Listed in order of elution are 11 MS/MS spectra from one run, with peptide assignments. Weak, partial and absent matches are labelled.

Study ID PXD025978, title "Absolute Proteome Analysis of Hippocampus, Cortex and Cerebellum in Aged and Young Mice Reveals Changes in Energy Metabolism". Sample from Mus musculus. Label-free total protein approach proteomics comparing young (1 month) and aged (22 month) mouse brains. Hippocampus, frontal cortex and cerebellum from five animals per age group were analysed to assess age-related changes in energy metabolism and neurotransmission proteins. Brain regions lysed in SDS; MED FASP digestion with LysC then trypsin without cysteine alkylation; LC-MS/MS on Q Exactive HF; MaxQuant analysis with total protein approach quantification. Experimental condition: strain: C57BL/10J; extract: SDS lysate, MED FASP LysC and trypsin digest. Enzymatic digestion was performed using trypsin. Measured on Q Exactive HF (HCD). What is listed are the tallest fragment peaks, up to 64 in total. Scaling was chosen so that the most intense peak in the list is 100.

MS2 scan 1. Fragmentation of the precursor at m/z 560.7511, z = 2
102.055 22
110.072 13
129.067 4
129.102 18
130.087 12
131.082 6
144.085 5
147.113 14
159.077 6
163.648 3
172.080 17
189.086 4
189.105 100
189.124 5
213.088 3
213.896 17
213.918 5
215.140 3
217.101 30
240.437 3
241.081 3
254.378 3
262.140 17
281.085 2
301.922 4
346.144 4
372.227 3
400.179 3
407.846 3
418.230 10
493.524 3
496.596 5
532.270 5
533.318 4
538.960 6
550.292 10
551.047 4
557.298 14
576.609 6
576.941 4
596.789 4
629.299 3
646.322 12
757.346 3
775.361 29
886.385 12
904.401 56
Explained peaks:
- 147.113: y1
- 262.140: y2
- 418.230: y4
- 532.270: y5
- 646.322: y6
- 775.361: y7
- 904.401: y8
- 217.101: b2
- 346.144: b3
- 129.102: y1-H2O
- 130.087: y1-NH3
- 757.346: y7-H2O
- 886.385: y8-H2O
- 189.105: a2
- 102.055: E immonium
Peptide call: CLEENNGVDK
Certainty: 65%
Other candidates: CIEENNGVDK [35%]

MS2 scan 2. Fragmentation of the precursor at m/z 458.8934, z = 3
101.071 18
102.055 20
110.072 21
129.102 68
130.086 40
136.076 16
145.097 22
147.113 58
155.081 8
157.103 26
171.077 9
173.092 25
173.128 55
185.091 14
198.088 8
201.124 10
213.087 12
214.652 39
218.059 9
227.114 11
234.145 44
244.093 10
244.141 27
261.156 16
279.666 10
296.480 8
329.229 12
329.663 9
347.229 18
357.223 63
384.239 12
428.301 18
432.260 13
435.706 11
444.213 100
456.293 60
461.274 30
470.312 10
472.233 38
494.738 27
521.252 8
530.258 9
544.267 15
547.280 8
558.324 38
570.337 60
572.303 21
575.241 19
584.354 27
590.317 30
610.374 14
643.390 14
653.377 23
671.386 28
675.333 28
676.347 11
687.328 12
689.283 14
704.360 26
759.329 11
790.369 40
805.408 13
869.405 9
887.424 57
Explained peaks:
- 147.113: y1
- 261.156: y2
- 461.274: y4
- 558.324: y5
- 279.666: y5^2
- 244.141: b2
- 472.233: b4
- 575.241: b5
- 689.283: b6
- 129.102: y1-H2O
- 130.086: y1-NH3
- 227.114: b2-NH3
- 101.071: Q immonium
Peptide call: RSPMCNQPSINK
Certainty: 99%
Theoretical neutral mass: 1373.6544 Da
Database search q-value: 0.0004
Another precursor seems to contribute: SRLVNTNENLSK, 3+, precursor 458.92. Ions: y2 234.145, y3 347.229, b3 357.223, b4 456.293, b5 570.337, y5 590.317, b6 671.386, y6 704.360, y7 805.408

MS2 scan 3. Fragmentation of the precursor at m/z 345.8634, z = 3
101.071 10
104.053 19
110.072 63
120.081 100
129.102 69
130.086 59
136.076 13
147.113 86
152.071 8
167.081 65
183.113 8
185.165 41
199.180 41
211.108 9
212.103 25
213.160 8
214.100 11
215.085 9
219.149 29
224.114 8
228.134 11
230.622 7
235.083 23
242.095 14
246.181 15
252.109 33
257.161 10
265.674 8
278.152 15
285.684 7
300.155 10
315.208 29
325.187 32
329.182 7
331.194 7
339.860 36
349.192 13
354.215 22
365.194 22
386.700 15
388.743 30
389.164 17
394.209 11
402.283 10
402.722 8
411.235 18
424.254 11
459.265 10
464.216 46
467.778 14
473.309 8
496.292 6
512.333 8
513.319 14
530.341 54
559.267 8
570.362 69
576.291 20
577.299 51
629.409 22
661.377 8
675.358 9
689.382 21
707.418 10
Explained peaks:
- 147.113: y1
- 246.181: y2
- 402.283: y3
- 530.341: y4
- 265.674: y4^2
- 629.409: y5
- 315.208: y5^2
- 388.743: y6^2
- 129.102: y1-H2O
- 130.086: y1-NH3
- 512.333: y4-H2O
- 513.319: y4-NH3
- 257.161: y4-NH3^2
- 242.095: b2-H2O
- 389.164: b3-H2O
- 386.700: b6-H2O^2
- 101.071: a1
- 339.860: parent-H2O^3
- 104.053: M immonium
- 120.081: F immonium
Peptide call: QMFVQRVK
Certainty: 99%
Theoretical neutral mass: 1034.5695 Da
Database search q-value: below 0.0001

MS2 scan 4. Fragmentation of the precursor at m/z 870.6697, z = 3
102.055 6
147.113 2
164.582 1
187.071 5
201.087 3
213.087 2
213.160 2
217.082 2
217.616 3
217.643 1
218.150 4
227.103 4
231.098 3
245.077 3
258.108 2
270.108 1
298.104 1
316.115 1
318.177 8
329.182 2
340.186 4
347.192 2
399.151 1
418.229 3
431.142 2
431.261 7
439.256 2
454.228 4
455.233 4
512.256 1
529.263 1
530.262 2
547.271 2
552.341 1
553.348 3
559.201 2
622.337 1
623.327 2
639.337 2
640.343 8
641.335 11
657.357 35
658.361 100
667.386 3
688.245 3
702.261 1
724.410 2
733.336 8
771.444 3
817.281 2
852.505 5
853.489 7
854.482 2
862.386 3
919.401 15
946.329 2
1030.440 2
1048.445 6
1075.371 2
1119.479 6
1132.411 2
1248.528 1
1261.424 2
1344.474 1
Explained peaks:
- 147.113: y1
- 218.150: y2
- 347.192: y3
- 418.229: y4
- 547.271: y5
- 733.336: y7
- 862.386: y8
- 919.401: y9
- 1048.445: y10
- 1119.479: y11
- 1248.528: y12
- 245.077: b2
- 431.142: b4
- 559.201: b5
- 688.245: b6
- 817.281: b7
- 946.329: b8
- 1075.371: b9
- 1261.424: b11
- 329.182: y3-H2O
- 529.263: y5-H2O
- 1030.440: y10-H2O
- 1344.474: b12-H2O
- 217.082: a2
- 258.108: internal AEG
- 298.104: internal EGE-H2O
- 316.115: internal EGE
- 102.055: E immonium
Peptide call: DEGEQEEEEGETEAEGEGEEAEAK
Certainty: 99%
Theoretical neutral mass: 2608.9896 Da
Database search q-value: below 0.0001

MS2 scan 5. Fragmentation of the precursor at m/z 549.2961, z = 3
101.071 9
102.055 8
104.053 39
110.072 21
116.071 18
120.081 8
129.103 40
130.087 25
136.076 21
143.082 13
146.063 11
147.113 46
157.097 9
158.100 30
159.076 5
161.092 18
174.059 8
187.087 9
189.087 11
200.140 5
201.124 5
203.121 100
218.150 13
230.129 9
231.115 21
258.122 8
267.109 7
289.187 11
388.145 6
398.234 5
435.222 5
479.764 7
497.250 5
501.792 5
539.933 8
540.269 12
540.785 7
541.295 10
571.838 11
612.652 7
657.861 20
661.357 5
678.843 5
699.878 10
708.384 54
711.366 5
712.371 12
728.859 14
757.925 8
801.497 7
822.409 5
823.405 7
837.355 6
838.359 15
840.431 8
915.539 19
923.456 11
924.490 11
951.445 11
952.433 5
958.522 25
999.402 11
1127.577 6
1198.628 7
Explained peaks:
- 147.113: y1
- 218.150: y2
- 289.187: y3
- 801.497: y8
- 915.539: y9
- 571.838: y11^2
- 657.861: y13^2
- 708.384: y14^2
- 757.925: y15^2
- 231.115: b2
- 129.103: y1-H2O
- 130.087: y1-NH3
- 200.140: y2-H2O
- 201.124: y2-NH3
- 699.878: y14-NH3^2
- 203.121: a2
- 143.082: internal AA
- 159.076: internal TG
- 388.145: internal TGDN
- 104.053: M immonium
Peptide call: MVTGDNINTARAIAAK
Certainty: 99%
Theoretical neutral mass: 1644.8617 Da
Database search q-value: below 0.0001

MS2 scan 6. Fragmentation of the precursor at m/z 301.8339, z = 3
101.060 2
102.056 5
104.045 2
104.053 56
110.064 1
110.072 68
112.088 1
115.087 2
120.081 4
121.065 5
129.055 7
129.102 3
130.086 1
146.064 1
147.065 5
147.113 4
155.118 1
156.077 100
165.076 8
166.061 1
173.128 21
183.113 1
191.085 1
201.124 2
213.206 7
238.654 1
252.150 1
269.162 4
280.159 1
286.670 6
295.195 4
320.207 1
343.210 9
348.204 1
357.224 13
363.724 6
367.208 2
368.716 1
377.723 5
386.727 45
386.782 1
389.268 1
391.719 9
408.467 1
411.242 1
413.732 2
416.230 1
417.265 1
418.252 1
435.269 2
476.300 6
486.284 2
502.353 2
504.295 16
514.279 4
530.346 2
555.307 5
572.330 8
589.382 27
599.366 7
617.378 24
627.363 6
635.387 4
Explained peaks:
- 156.077: y1
- 269.162: y2
- 416.230: y3
- 572.330: y4
- 286.670: y4^2
- 343.210: y5^2
- 386.727: y6^2
- 555.307: y4-NH3
- 377.723: y6-H2O^2
- 191.085: a2
- 173.128: internal SI-CO
- 183.113: internal SI-H2O
- 201.124: internal SI
- 357.224: internal SIR
- 504.295: internal SIRF
- 530.346: internal IRFL
- 104.053: M immonium
- 110.072: H immonium
- 112.088: R-NH3 immonium
- 120.081: F immonium
Peptide call: MSIRFLH
Certainty: 99%
Theoretical neutral mass: 902.4796 Da
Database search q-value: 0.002

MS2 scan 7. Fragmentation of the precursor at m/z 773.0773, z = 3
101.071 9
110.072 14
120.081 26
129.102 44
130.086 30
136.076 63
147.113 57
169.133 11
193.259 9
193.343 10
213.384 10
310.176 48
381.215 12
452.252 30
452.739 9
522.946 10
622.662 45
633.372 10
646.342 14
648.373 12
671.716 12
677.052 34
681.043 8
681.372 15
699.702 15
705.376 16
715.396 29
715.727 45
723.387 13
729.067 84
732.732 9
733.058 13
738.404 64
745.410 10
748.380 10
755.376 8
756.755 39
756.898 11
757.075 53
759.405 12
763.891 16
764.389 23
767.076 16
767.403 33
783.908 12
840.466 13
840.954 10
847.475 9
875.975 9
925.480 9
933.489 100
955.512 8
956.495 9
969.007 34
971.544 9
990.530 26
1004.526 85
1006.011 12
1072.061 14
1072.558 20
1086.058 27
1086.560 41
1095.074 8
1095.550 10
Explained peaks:
- 147.113: y1
- 310.176: y2
- 381.215: y3
- 452.252: y4
- 452.739: b7^2
- 783.908: b13^2
- 875.975: b15^2
- 933.489: b16^2
- 969.007: b17^2
- 1004.526: b18^2
- 1086.058: b19^2
- 129.102: y1-H2O
- 130.086: y1-NH3
- 840.954: y15-H2O^2
- 767.076: parent-H2O^3
- 767.403: parent-NH3^3
- 110.072: H immonium
- 120.081: F immonium
- 136.076: Y immonium
- 1086.560: b19^2 isotope
Peptide call: GRELYERPPHLFAIADAAYK
Certainty: 90%
Theoretical neutral mass: 2316.2015 Da
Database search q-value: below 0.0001

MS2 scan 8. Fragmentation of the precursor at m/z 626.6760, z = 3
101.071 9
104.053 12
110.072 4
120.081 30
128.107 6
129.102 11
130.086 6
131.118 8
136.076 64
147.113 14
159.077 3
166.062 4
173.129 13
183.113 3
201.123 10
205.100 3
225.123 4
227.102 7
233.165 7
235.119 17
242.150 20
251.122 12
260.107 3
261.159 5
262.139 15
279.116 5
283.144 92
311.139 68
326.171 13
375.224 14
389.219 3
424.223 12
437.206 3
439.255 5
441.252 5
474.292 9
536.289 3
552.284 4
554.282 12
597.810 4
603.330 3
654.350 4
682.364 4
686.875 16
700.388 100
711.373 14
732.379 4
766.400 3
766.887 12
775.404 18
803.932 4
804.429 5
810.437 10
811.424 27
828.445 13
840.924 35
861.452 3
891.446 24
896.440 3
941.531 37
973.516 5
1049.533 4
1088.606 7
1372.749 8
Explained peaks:
- 147.113: y1
- 261.159: y3
- 861.452: y8
- 1049.533: y10
- 1372.749: y13
- 686.875: y13^2
- 803.932: y15^2
- 536.289: y15^3
- 159.077: b2
- 603.330: b6
- 129.102: y1-H2O
- 130.086: y1-NH3
- 104.053: M immonium
- 110.072: H immonium
- 804.429: y15^2 isotope
Peptide call: SAIPHPLIMGVIRECGGK
Certainty: 90%
Theoretical neutral mass: 1877.0015 Da
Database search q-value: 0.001
Another precursor seems to contribute: YFLQPEVLDK, 2+, precursor 626.34. Ions: y2 262.139, b2 311.139, y3 375.224, b3 424.223, y4 474.292, b4 552.284, y6 700.388, y7 828.445, y8 941.531, y9 1088.606

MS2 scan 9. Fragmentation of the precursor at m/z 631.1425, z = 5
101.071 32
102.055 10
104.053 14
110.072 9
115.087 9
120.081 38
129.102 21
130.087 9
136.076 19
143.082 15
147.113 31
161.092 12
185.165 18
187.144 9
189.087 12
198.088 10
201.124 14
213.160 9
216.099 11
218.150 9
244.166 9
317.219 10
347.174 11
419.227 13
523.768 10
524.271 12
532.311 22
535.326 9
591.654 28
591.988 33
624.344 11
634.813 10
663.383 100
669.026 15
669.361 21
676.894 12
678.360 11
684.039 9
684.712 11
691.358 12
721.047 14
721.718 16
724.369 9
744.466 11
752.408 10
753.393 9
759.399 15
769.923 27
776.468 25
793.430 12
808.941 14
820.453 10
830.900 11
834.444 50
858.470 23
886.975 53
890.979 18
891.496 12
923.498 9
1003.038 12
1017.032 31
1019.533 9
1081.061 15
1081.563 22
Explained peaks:
- 147.113: y1
- 218.150: y2
- 317.219: y3
- 535.326: y5
- 663.383: y7
- 776.468: y8
- 189.087: b2
- 858.470: b14^2
- 886.975: b15^2
- 591.654: b15^3
- 1017.032: b17^2
- 678.360: b17^3
- 1081.061: b18^2
- 721.047: b18^3
- 129.102: y1-H2O
- 130.087: y1-NH3
- 201.124: y2-NH3
- 669.361: b6-NH3
- 161.092: a2
- 115.087: internal AA-CO
- 143.082: internal AA
- 185.165: internal LV-CO
- 198.088: internal NT-H2O
- 213.160: internal LV
- 216.099: internal NT
- 347.174: internal GAAF
- 101.071: Q immonium
- 102.055: E immonium
- 110.072: H immonium
- 120.081: F immonium
- 136.076: Y immonium
- 591.988: b15^3 isotope
- 1081.563: b18^2 isotope
Peptide call: TSLVERYVHDRFLVGPYQNTIGAAFVAK
Certainty: 90%
Theoretical neutral mass: 3150.6615 Da
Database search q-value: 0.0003

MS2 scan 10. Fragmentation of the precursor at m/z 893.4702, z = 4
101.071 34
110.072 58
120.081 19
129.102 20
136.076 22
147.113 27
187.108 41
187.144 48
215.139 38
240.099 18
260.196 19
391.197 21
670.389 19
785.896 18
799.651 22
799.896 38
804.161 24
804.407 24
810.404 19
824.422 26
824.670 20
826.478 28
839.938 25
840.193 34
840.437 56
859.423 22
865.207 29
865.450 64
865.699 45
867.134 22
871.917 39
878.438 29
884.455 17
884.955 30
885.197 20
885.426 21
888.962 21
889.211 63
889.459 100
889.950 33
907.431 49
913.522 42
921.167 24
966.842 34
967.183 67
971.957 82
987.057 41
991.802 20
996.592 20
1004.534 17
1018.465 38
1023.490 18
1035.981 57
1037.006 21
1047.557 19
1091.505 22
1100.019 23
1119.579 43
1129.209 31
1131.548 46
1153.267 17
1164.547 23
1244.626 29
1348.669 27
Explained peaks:
- 147.113: y1
- 260.196: y2
- 670.389: y6
- 826.478: y8
- 996.592: y10
- 913.522: y18^2
- 987.057: y19^2
- 921.167: y25^3
- 966.842: y26^3
- 1004.534: y27^3
- 1047.557: y28^3
- 1119.579: y30^3
- 839.938: y30^4
- 1153.267: y31^3
- 215.139: b2
- 810.404: b7
- 799.896: b13^2
- 129.102: y1-H2O
- 187.144: a2
- 888.962: parent-H2O^4
- 889.211: parent-NH3^4
- 101.071: Q immonium
- 110.072: H immonium
- 120.081: F immonium
- 136.076: Y immonium
- 840.193: y30^4 isotope
- 840.437: y30^4 2nd isotope
- 889.459: parent-NH3^4 isotope
- 967.183: y26^3 isotope
Peptide call: ITSEELHYFVQNHFTSARMALVGLGVSHSVLK
Certainty: 90%
Theoretical neutral mass: 3569.8453 Da
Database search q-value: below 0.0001

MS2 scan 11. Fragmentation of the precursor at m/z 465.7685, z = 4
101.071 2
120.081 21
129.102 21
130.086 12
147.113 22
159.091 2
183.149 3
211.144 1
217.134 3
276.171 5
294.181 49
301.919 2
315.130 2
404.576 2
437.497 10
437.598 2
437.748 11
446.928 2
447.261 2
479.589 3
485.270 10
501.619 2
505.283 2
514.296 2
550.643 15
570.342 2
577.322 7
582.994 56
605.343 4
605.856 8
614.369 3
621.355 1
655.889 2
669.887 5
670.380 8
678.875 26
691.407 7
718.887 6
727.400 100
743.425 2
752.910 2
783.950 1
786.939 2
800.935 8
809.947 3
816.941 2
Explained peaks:
- 147.113: y1
- 294.181: y2
- 501.619: y12^3
- 550.643: y13^3
- 582.994: y14^3
- 437.497: y14^4
- 211.144: b2
- 570.342: b9^2
- 129.102: y1-H2O
- 130.086: y1-NH3
- 276.171: y2-H2O
- 816.941: y13-NH3^2
- 183.149: a2
- 315.130: internal AQD
- 101.071: Q immonium
- 120.081: F immonium
- 437.748: y14^4 isotope
Peptide call: LPFQRLVREIAQDFK
Certainty: 90%
Theoretical neutral mass: 1859.0418 Da
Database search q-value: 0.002